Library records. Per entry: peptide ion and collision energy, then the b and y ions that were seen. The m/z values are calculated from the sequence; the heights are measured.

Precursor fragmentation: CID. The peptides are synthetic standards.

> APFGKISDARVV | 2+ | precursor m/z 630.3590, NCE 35
<pre>
444.235:100 b9++
444.269:100 y8++
444.293:100 y4+
816.425:53 b8+
759.436:39 y7+
594.840:28 y11++
646.352:26 y6+
944.552:18 y9+
501.282:17 b5+
571.819:17 b11++
546.314:16 y10++
522.285:14 b10++
614.366:13 b6+
1091.621:8 y10+
887.462:8 b9+
887.531:8 y8+
373.187:7 b4+
373.256:7 y3+
472.780:7 y9++
559.320:7 y5+
316.166:4 b3+
701.398:3 b7+
217.155:2 y2+
1043.563:1 b10+
1188.674:1 y11+
1142.632:1 b11+
351.203:1 b7++
408.716:1 b8++
380.222:1 y7++
</pre>

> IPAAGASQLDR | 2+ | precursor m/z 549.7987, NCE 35
<pre>
493.257:100 y10++
746.379:24 y7+
888.453:20 y9+
817.416:17 y8+
618.321:10 y5+
689.358:6 y6+
985.506:4 y10+
924.479:4 b10+
353.218:4 b4+
211.144:4 b2+
282.181:3 b3+
531.289:3 y4+
481.277:3 b6+
175.119:2 y1+
403.230:2 y3+
290.146:2 y2+
444.730:2 y9++
410.240:1 b5+
696.367:1 b8+
809.452:1 b9+
409.212:1 y8++
568.309:1 b7+
373.693:1 y7++
309.664:1 y5++
345.182:1 y6++
</pre>

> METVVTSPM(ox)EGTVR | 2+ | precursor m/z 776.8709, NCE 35
<pre>
993.467:100 y9+
892.419:66 y8+
805.387:56 y7+
1092.535:46 y10+
560.275:19 b5+
748.355:18 b7+
661.323:16 b6+
461.206:8 b4+
561.299:8 y5+
646.829:7 y12++
1191.604:7 y11+
362.138:6 b3+
261.090:5 b2+
1292.651:5 y12+
432.257:3 y4+
1378.623:2 b13+
992.443:2 b9+
497.237:2 y9++
708.334:2 y6+
1121.485:2 b10+
711.351:2 y13++
596.306:2 y11++
546.771:2 y10++
1279.554:1 b12+
375.235:1 y3+
274.187:1 y2+
1178.507:1 b11+
446.713:1 y8++
403.197:1 y7++
845.407:1 b8+
1421.694:1 y13+
</pre>

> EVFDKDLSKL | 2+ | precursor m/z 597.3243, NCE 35
<pre>
483.269:100 y8++
531.777:82 b9++
965.530:68 y8+
460.313:54 y4+
532.803:49 y9++
703.435:49 y6+
734.336:42 b6+
818.462:35 y7+
934.452:34 b8+
575.340:32 y5+
347.229:23 y3+
847.420:21 b7+
229.118:20 b2+
260.197:18 y2+
619.309:14 b5+
1062.547:9 b9+
491.214:9 b4+
352.221:7 y6++
409.735:5 y7++
376.187:3 b3+
1064.599:1 y9+
424.213:1 b7++
310.158:1 b5++
</pre>

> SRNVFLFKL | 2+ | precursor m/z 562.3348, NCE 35
<pre>
864.473:100 b7+
717.404:55 b6+
260.197:13 y2+
604.320:13 b5+
496.787:12 b8++
407.265:10 y3+
457.252:6 b4+
520.349:5 y4+
992.568:5 b8+
667.418:3 y5+
880.529:3 y7+
432.740:2 b7++
518.819:2 y8++
440.768:2 y7++
359.206:1 b6++
358.183:1 b3+
334.213:1 y5++
766.486:1 y6+
244.140:1 b2+
229.130:1 b4++
1036.630:1 y8+
</pre>

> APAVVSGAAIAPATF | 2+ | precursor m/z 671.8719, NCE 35
<pre>
908.520:100 b11+
837.483:86 b10+
506.261:72 y5+
435.224:62 y4+
653.362:16 b8+
1076.610:8 b13+
905.473:7 y10+
267.134:7 y2+
690.382:6 y7+
724.399:5 b9+
438.271:4 b5+
619.345:3 y6+
1004.541:3 y11+
1177.658:3 b14+
339.203:3 b4+
525.303:2 b6+
818.441:2 y9+
1005.573:2 b12+
582.325:1 b7+
240.134:1 b3+
338.171:1 y3+
761.419:1 y8+
1103.609:1 y12+
</pre>

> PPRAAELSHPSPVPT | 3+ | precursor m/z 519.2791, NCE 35
<pre>
670.359:100 b13++
217.118:10 y2+
480.257:3 b9++
572.299:1 b11++
622.331:1 b6+
620.825:1 b12++
959.506:1 b9+
597.324:1 y6+
413.239:1 y4+
368.211:1 b7++
500.271:1 y5+
822.447:1 b8+
411.727:1 b8++
493.288:1 b5+
422.251:1 b4+
467.753:1 y9++
735.415:1 b7+
729.889:1 y14++
821.415:1 y8+
316.187:1 y3+
528.783:1 b10++
603.312:1 y12++
311.669:1 b6++
411.211:1 y8++
734.383:1 y7+
934.499:1 y9+
195.113:1 b2+
681.362:1 y13++
247.148:1 b5++
211.629:1 b4++
</pre>

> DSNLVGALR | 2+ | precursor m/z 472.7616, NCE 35
<pre>
416.262:100 y4+
515.330:76 y5+
529.262:37 b5+
430.193:36 b4+
628.414:25 y6+
317.109:20 b3+
175.119:12 y1+
288.203:11 y2+
359.240:10 y3+
742.457:5 y7+
415.248:3 y8++
371.732:3 y7++
770.404:3 b8+
586.283:3 b6+
657.320:3 b7+
203.066:2 b2+
258.169:1 y5++
829.489:1 y8+
</pre>

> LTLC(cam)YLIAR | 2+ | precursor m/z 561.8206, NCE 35
<pre>
454.755:100 y7++
908.502:85 y7+
795.418:78 y6+
635.388:64 y5+
359.240:42 y3+
472.324:29 y4+
246.156:26 y2+
215.139:18 b2+
764.401:15 b6+
505.279:14 y8++
488.254:12 b4+
877.485:12 b7+
1009.550:10 y8+
651.317:7 b5+
175.119:5 y1+
948.522:5 b8+
398.213:5 y6++
318.197:3 y5++
328.223:1 b3+
</pre>

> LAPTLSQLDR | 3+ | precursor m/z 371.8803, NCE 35
<pre>
465.256:100 y8++
185.128:66 b2+
366.206:7 y6++
403.230:5 y3+
500.775:4 y9++
175.119:4 y1+
290.146:2 y2+
531.289:2 y4+
266.148:1 y4++
309.664:1 y5++
496.313:1 b5+
282.181:1 b3+
416.730:1 y7++
383.229:1 b4+
202.119:1 y3++
583.345:1 b6+
145.577:1 y2++
618.321:1 y5+
731.405:1 y6+
824.488:1 b8+
711.404:1 b7+
832.452:1 y7+
</pre>

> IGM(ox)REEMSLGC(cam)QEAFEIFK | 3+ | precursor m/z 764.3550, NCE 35
<pre>
754.413:100 y6+
1228.567:90 y10+
883.456:82 y7+
683.376:72 y5+
704.805:68 b12++
1063.491:64 b9+
1011.515:63 y8+
536.308:54 y4+
714.845:53 y12++
999.442:53 b17++
950.407:50 b8+
586.276:47 y9++
603.292:39 b5+
1171.545:37 y9+
671.329:35 y11++
863.375:33 b7+
1120.513:33 b10+
614.787:32 y10++
804.844:32 b14++
987.458:31 y16++
1089.487:31 y18++
475.707:24 b8++
506.261:22 y8++
294.181:21 y2+
407.265:20 y3+
780.365:17 y13++
532.249:16 b9++
560.760:14 b10++
474.249:14 b4+
1060.976:13 y17++
432.191:11 b7++
442.232:10 y7++
1280.543:8 b11+
342.192:8 y5++
302.150:8 b5++
318.148:8 b3+
1428.683:5 y12+
769.326:4 b13++
</pre>